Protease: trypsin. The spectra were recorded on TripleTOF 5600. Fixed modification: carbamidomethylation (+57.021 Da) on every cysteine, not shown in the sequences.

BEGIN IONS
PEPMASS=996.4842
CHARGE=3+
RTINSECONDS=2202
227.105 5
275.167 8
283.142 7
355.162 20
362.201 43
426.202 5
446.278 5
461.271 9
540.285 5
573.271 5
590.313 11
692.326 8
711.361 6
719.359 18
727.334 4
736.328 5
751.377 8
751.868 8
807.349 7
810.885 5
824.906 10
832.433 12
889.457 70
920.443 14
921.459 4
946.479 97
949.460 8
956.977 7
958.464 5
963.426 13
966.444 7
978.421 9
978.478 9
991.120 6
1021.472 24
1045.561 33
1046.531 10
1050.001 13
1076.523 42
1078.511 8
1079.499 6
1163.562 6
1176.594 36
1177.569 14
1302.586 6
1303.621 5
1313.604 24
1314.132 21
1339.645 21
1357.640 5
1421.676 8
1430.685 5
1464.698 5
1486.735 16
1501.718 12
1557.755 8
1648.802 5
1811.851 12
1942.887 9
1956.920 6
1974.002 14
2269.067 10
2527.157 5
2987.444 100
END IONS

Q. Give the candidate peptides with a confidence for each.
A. {"GVLDGKYDDLPEQAFYMVGGIEEVSQK": "99%"}

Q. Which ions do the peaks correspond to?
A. y2 (275.167), y3 (362.201), y4 (461.271), y5 (590.313), y6 (719.359), y7 (832.433), y8 (889.457), y9 (946.479), y10 (1045.561), y11 (1176.594), y12 (1339.645), y13 (1486.735), y14 (1557.755), b9 (963.426), b10 (1076.523), b13 (1430.685), b14 (1501.718), b14++ (751.377), b15 (1648.802), b15++ (824.906), b16 (1811.851), b17 (1942.887), b18++ (1021.472), b19++ (1050.001), b20++ (1078.511), b21 (2269.067), b23 (2527.157), b24++ (1313.604), parent (2987.444), internal PEQ (355.162), internal PEQAFY (736.328)

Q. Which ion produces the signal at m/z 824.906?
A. Ion b15++ is the peak at m/z 824.906: the first 15 residues (GVLDGKYDDLPEQAF), charge 2+.